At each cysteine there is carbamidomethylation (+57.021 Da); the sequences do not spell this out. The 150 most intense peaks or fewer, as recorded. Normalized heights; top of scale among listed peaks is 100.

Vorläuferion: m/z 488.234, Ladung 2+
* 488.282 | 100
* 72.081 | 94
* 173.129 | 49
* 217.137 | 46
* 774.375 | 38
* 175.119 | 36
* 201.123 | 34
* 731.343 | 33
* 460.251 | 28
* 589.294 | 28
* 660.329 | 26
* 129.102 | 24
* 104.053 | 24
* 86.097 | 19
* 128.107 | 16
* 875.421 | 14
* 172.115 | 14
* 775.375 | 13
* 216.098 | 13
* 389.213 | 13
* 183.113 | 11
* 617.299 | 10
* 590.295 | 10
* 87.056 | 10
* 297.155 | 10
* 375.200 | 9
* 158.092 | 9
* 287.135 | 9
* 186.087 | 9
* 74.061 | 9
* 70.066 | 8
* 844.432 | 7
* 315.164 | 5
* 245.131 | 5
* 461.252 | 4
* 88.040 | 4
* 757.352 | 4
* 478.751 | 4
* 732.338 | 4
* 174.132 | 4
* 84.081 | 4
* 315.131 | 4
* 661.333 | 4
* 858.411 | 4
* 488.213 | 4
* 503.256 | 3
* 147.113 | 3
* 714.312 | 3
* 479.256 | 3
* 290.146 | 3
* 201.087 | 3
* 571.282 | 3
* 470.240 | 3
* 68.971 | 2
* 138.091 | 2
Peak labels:
y1	175.119
y3	375.200
y4	503.256
y5	617.299
y6	731.343
y7	844.432
b2	245.131
y1-NH3	158.092
y2-NH3	287.135
y6-NH3	714.312
a2	217.137
immonium L/I	86.097
immonium N	87.056
immonium M	104.053
ID: MLNNQAER
Confidence: very likely, 90%
Matched intensity: 26%
Bonds covered: 6 of 7
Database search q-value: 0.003
Protein: Amidohydrolase 3 domain-containing protein (PA2699, Q9I0E3)
Organism: Pseudomonas aeruginosa
Observed mass: 974.453 Da
Order not shown by the fragments: A6-E7
Likely co-fragmented peptide: VTNAEAVDR (2+), giving b2 201.123, y2 290.146, b3 315.164, y3 389.213, y4 460.251, y5 589.294, y6 660.329, y7 774.375, y8 875.421

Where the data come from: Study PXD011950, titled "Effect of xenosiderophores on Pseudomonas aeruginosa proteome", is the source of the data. This one is from Pseudomonas aeruginosa PAO1. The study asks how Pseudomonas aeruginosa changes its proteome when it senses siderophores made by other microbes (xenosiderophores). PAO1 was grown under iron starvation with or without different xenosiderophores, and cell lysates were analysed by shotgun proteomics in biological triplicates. Recorded for this sample: strain: PAO1; material: cell lysate; medium: iron-starvation medium. The proteins underwent trypsin digestion. The mass spectrometer used for acquisition was Q Exactive.